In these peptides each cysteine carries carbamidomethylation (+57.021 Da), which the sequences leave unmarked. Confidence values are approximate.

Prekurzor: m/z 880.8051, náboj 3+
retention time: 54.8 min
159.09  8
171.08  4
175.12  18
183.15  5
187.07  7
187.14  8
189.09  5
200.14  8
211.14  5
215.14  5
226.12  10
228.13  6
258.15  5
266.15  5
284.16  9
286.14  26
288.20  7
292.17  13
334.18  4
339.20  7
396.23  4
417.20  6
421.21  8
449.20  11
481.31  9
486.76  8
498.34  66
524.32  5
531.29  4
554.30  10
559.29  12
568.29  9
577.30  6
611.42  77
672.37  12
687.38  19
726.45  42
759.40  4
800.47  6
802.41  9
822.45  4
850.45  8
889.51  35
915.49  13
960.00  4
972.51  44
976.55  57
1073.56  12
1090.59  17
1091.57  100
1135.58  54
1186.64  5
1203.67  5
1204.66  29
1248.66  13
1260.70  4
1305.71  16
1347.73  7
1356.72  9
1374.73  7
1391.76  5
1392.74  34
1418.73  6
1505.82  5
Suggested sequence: ADVYKPQLGYISTLN(deam)SYDLPILR 98%
Mods: deamidation on N15
Precursor error: +3.3 ppm
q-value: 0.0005
Measured neutral mass: 2639.393 Da
Annotated peaks: 175.12 y1 | 288.20 y2 | 498.34 y4 | 611.42 y5 | 726.45 y6 | 889.51 y7 | 976.55 y8 | 1091.57 y9 | 1204.66 y10 | 1305.71 y11 | 1392.74 y12 | 1505.82 y13 | 187.07 b2 | 286.14 b3 | 449.20 b4 | 577.30 b5 | 802.41 b7 | 915.49 b8 | 972.51 b9 | 486.76 b9(2+) | 1135.58 b10 | 568.29 b10(2+) | 1248.66 b11 | 481.31 y4-NH3 | 1073.56 y9-H2O | 1186.64 y10-H2O | 1374.73 y12-H2O | 559.29 b5-H2O | 1418.73 b13-H2O | 258.15 a3 | 421.21 a4 | 171.08 int. ST-H2O | 183.15 int. LP-CO | 187.14 int. TL-CO | 189.09 int. ST | 211.14 int. LP | 215.14 int. TL | 226.12 int. PQ | 292.17 int. YK | 334.18 int. LGY | 339.20 int. PQL | 396.23 int. PQLG | 417.20 int. STLN(deam) | 672.37 int. PQLGYI

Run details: The sample was sourced from Arabidopsis thaliana. Recorded for this sample: strain: Columbia-0; material: germinating seeds; genotype: wild type; extract: total protein, chloroform/methanol precipitation, tryptic digest. Proteolysis: trypsin. How were the spectra acquired? On Q Exactive HF, using HCD.